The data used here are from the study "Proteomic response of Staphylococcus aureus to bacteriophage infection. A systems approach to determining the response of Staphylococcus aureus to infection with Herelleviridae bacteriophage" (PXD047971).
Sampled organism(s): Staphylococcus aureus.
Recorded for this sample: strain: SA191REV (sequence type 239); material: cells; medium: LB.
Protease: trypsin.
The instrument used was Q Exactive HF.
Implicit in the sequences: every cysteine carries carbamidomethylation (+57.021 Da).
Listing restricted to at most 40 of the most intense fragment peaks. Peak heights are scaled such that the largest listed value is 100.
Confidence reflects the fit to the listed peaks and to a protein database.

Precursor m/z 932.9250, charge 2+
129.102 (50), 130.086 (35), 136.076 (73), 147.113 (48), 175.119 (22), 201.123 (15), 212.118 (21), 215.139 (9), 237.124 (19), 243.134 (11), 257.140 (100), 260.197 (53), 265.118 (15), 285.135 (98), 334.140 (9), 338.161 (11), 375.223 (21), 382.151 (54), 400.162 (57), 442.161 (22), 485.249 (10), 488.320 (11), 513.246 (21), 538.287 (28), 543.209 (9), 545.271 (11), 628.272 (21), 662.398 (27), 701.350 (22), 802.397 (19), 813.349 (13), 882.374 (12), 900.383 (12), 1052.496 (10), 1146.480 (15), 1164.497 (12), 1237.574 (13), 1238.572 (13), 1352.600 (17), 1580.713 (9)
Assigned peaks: [(147.113, "y1"), (260.197, "y2"), (375.223, "y3"), (538.287, "y4"), (701.350, "y5"), (802.397, "y6"), (1052.496, "y8"), (1237.574, "y10"), (1352.600, "y11"), (1580.713, "y13"), (285.135, "b2"), (400.162, "b3"), (513.246, "b4"), (628.272, "b5"), (813.349, "b7"), (900.383, "b8"), (1164.497, "b10"), (129.102, "y1-H2O"), (130.086, "y1-NH3"), (382.151, "b3-H2O"), (882.374, "b8-H2O"), (1146.480, "b10-H2O"), (257.140, "a2"), (485.249, "a4"), (237.124, "int(YT-CO)"), (265.118, "int(YT)"), (442.161, "int(YYD)"), (543.209, "int(TYYD)"), (136.076, "immonium Y"), (1238.572, "y10 isotope")]
Putative peptide: HFDLN(deam)GQSYTYYDLK
Confidence: 99%
Formula: C86H117N19O28 | Calculated mass: 1863.8315 Da | Species: Staphylococcus aureus | Neutral mass: 1863.835 Da | Order not shown by the fragments: H1-F2, G6-Q7